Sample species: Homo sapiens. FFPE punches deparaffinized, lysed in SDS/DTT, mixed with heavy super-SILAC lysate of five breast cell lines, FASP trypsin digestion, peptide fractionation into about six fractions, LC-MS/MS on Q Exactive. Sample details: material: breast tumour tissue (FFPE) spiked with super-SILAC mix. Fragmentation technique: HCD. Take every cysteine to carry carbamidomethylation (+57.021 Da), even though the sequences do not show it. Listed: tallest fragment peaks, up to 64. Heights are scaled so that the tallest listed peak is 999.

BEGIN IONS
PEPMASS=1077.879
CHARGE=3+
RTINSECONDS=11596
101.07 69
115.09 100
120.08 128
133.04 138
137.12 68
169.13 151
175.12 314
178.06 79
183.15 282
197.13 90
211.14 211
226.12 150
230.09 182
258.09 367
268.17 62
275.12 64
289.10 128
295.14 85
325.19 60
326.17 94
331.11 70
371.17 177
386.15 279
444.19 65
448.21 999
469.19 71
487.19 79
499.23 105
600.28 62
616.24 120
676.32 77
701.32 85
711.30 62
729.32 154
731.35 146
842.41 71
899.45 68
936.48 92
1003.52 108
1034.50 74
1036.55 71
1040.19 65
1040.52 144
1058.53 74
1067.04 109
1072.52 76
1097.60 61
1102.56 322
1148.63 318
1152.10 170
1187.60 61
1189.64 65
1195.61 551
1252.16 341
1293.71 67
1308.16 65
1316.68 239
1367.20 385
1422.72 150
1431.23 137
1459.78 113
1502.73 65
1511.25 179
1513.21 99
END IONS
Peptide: LPCQTELSVAQCTQRPVDIVFLLDGSER
Posterior probability: 99%
Chemical formula: C138H227N39O46S2
Calculated monoisotopic mass: 3230.6064 Da
Intensity explained: 77%
Measured neutral mass: 3230.615 Da
Annotated peaks: {"448.21": "y4", "1195.61": "y21++", "1367.20": "y24++", "258.09": "internal PC", "1252.16": "y22++", "1102.56": "y19++", "1148.63": "y10", "175.12": "y1", "183.15": "a2", "386.15": "internal PCQ", "1316.68": "y23++", "211.14": "b2", "230.09": "internal PC-CO", "1511.25": "y26++", "371.17": "b3", "1152.10": "y20++", "729.32": "b6", "169.13": "internal PV-CO", "1422.72": "y25-NH3++", "133.04": "imm C(cam)", "1431.23": "y25++", "289.10": "internal CQ", "120.08": "imm F", "616.24": "internal PCQTE", "1459.78": "y13", "1067.04": "y18++", "499.23": "b4", "936.48": "y8", "197.13": "internal PV", "487.19": "internal PCQT", "676.32": "y6", "1058.53": "y18-NH3++", "842.41": "b7", "101.07": "imm Q", "1308.16": "y23-NH3++", "1502.73": "y26-NH3++", "600.28": "b5"}